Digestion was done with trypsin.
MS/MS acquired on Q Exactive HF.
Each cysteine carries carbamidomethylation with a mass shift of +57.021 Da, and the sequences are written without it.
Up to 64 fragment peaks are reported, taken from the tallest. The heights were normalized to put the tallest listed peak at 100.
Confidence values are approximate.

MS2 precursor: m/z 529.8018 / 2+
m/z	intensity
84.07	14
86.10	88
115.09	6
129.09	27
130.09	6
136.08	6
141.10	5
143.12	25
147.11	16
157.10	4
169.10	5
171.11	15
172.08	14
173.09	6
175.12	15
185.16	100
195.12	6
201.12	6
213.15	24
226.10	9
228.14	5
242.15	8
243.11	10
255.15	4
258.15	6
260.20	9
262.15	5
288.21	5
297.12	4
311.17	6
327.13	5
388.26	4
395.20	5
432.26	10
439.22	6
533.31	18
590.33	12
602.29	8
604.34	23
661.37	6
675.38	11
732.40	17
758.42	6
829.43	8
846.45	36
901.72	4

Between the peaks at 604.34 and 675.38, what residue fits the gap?
The residue mass of alanine (A) is 71.04, which matches the gap of 71.04.

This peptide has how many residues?
Peptide length = 11 residues.

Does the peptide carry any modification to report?
No modifications to list.

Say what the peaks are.
175.12 = y1 +R; 432.26 = y4 +SLG; 533.31 = y5 +T; 604.34 = y6 +A; 675.38 = y7 +A; 732.40 = y8 +G; 846.45 = y9 +N; 258.15 = y5-H2O++; 829.43 = y9-NH3; 185.16 = a2; 143.12 = int(LG-CO); 171.11 = int(LG); 173.09 = int(AT); 201.12 = int(SL); 86.10 = immonium L/I

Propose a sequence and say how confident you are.
VINGAATSLGR
Certainty: 0.99

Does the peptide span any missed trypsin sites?
Missed cleavages: none.

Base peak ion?
The annotation at m/z 185.16 is a2, which stands for the first 2 residues (VI), charge 1+, minus CO.